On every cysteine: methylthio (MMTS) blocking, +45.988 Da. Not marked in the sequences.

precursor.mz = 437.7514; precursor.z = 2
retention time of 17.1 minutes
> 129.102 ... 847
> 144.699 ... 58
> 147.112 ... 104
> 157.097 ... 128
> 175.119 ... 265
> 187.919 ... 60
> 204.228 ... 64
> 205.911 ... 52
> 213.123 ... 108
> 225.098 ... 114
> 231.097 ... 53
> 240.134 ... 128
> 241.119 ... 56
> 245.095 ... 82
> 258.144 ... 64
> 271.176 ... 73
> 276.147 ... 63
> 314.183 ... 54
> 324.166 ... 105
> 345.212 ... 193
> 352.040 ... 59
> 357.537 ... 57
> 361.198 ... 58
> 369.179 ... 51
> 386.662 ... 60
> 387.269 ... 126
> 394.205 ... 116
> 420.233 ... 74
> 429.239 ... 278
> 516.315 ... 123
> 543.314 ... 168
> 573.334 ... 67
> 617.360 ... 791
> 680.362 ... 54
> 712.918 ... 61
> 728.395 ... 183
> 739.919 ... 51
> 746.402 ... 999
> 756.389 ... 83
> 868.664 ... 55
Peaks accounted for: 175.12 [y_1], 231.10 [internal-ET], 240.13 [b_2-H2O], 241.12 [b_2-NH3], 258.14 [b_2], 271.18 [y_2-NH3], 387.27 [y_3], 429.24 [prec-NH3²⁺], 516.32 [y_4], 617.36 [y_5], 728.40 [y_6-H2O], 746.40 [y_6]
What it could be:
1. KETEVLR (0.99)
PTMs: none | Chemical formula: C37H67N11O13 | Error: -4.3 ppm | Bonds covered: 5 of 6 | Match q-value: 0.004

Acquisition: Sample: Marchantia polymorpha. The protein sample was treated with trypsin for digestion. The instrument was Orbitrap Exploris 480, and the fragmentation method was HCD.